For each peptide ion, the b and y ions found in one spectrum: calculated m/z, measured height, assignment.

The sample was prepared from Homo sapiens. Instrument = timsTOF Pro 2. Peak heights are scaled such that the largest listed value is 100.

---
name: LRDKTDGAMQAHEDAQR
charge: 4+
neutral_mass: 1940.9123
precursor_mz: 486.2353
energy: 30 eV
mzs: [365.198,374.215,378.175,489.242,513.314,594.296,607.273,614.362,618.284,664.786,755.343,786.410,820.378,826.380,857.448,954.439]
intensities: [52,36,64,60,50,68,56,64,100,48,34,40,73,44,52,60]
ann: ["b6^2","y3","y6^2","y4","b4","b11^2","y11^2","b5","y5","y12^2","y6","b7","b15^2","y7","b8","y8"]

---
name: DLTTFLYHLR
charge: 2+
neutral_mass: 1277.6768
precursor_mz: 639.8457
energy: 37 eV
mzs: [229.118,330.166,425.262,431.214,578.282,588.325,701.409,848.478,854.429,949.525,991.488,1050.573,1104.572,1163.657]
intensities: [15,22,21,20,17,43,100,71,2,48,19,19,7,13]
ann: ["b2","b3","y3","b4","b5","y4","y5","y6","b7","y7","b8","y8","b9","y9"]

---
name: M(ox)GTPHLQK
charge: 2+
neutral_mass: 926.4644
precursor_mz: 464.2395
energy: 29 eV
mzs: [275.171,306.112,388.255,525.314,540.224,622.367,653.308,723.415,780.436,781.366]
intensities: [27,37,43,32,24,100,15,23,29,30]
ann: ["y2","b3","y3","y4","b5","y5","b6","y6","y7","b7"]

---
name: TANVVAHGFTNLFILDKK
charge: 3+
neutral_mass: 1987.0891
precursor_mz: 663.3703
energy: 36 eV
mzs: [275.208,287.135,386.203,390.235,503.319,556.778,613.320,616.403,693.368,716.901,752.420,763.471,801.954,851.488,876.555,897.458,908.509,944.028,990.598,998.505,1091.646,1112.548,1238.714,1295.736,1372.701]
intensities: [61,53,48,42,38,100,94,63,34,86,72,83,56,72,38,34,78,60,35,44,49,100,25,54,8]
ann: ["y2","b3","b4","y3","y4","b11^2","b12^2","y5","b7","y12^2","y13^2","y6","y14^2","y15^2","y7","b9","y16^2","y17^2","y8","b10","y9","b11","y10","y11","b13"]

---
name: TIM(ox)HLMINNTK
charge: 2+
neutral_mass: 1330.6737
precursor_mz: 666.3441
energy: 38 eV
mzs: [362.174,476.246,499.233,589.330,612.317,720.371,743.358,833.455,856.442,970.485,970.514,1185.575]
intensities: [69,61,100,27,49,69,87,85,22,37,74,66]
ann: ["b3","y4","b4","y5","b5","y6","b6","y7","b7","b8","y8","b10"]

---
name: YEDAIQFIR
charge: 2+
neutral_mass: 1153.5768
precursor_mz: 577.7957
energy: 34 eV
mzs: [288.203,293.113,408.140,435.271,479.177,563.330,676.414,747.451,862.478,991.521]
intensities: [39,48,40,60,37,67,100,36,80,73]
ann: ["y2","b2","b3","y3","b4","y4","y5","y6","y7","y8"]

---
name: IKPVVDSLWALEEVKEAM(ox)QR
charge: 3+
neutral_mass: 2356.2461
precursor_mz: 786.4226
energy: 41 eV
mzs: [261.129,389.697,439.232,521.250,624.816,650.293,660.335,809.917,910.946,960.480,1010.014,1058.541]
intensities: [31,88,56,37,65,26,53,54,100,53,25,39]
ann: ["y4^2","y6^2","y7^2","y4","y10^2","y5","y11^2","y13^2","y15^2","y16^2","y17^2","y18^2"]

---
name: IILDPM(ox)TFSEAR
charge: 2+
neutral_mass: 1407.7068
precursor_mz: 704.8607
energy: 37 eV
mzs: [227.175,246.156,340.259,375.199,455.286,462.231,609.299,710.347,857.382,947.491,954.435,1069.462,1182.546,1295.630]
intensities: [76,32,41,48,38,29,38,40,41,25,92,100,28,20]
ann: ["b2","y2","b3","y3","b4","y4","y5","y6","y7","b8","y8","y9","y10","y11"]

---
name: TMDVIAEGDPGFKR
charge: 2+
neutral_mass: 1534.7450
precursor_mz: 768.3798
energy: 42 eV
mzs: [348.122,447.191,560.275,604.357,631.312,719.383,760.355,776.405,905.448,932.403,976.485,1089.569,1188.637,1303.664]
intensities: [46,76,95,100,42,48,36,15,49,23,42,52,55,27]
ann: ["b3","b4","b5","y5","b6","y6","b7","y7","y8","b9","y9","y10","y11","y12"]